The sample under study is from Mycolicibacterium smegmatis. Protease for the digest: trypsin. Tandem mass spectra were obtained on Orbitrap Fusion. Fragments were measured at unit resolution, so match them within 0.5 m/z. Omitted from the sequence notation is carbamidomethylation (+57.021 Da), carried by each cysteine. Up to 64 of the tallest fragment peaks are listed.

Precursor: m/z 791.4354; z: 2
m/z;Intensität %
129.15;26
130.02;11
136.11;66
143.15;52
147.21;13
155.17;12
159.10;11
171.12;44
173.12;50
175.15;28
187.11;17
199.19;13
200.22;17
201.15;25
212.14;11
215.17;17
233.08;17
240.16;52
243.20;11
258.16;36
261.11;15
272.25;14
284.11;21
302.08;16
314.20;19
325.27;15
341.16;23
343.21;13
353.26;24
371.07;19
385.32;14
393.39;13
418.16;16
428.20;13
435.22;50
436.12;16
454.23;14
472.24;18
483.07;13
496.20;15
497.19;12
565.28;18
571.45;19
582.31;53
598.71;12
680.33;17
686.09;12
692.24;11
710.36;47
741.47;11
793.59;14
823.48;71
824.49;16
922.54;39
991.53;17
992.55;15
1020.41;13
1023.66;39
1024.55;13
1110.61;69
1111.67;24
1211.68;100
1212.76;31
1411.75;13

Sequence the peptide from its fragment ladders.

From precursor m/z 791.4354 and charge 2+, the neutral mass comes to 1580.856 Da.

y series, read from the C-terminus, starting from water plus a proton (19.018):
y1 175.15: +156.13 = R
y3 435.22: +260.07 = possibly E + M, or F + L/I, or L/I + M(+15.99), or P + Y (order not shown)
y4 582.31: +147.09 = F
y5 710.36: +128.05 = K/Q
y6 823.48: +113.12 = L/I
y7 922.54: +99.06 = V
y8 1023.66: +101.12 = T
y9 1110.61: +86.95 = S
y10 1211.68: +101.07 = T
y12 1411.75: +200.07 = possibly A + E, or L/I + S, or T + V (order not shown)
Last y -> MH+ (whole peptide): 170.11 = possibly A + V, or G + L/I (order not shown)

b ladder from the N-terminus, baseline proton = 1.007:
b2 171.12: +170.11 = possibly A + V, or G + L/I (order not shown)
b3 258.16: +87.04 = S
b5 472.24: +214.08 = possibly D + V, or L/I + T (order not shown)

Between the cleavages of b 258.16 and y 1211.68, by the precursor mass: 113.03 = L/I

That gives <170.11>SLTSTVL(K/Q)F<260.07>R; these steps do not settle the rest. L stands for leucine or isoleucine, which have the same mass.

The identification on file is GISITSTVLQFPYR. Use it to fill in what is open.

GI weighs 170.106, for the gap of 170.11.
PY weighs 260.116, for the gap of 260.07.
Calculated mass 1580.856 Da; observed 1580.856 Da.

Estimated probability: 99%
Assigned peaks: 175.15: y1 | 435.22: y3 | 582.31: y4 | 710.36: y5 | 823.48: y6 | 922.54: y7 | 1023.66: y8 | 1110.61: y9 | 1211.68: y10 | 1411.75: y12 | 171.12: b2 | 258.16: b3 | 472.24: b5 | 418.16: y3-NH3 | 565.28: y4-NH3 | 240.16: b3-H2O | 353.26: b4-H2O | 454.23: b5-H2O | 741.47: b8-H2O | 143.15: a2 | 343.21: a4 | 136.11: imm Y | 436.12: y3 iso1 | 824.49: y6 iso1 | 1024.55: y8 iso1 | 1111.67: y9 iso1 | 1212.76: y10 iso1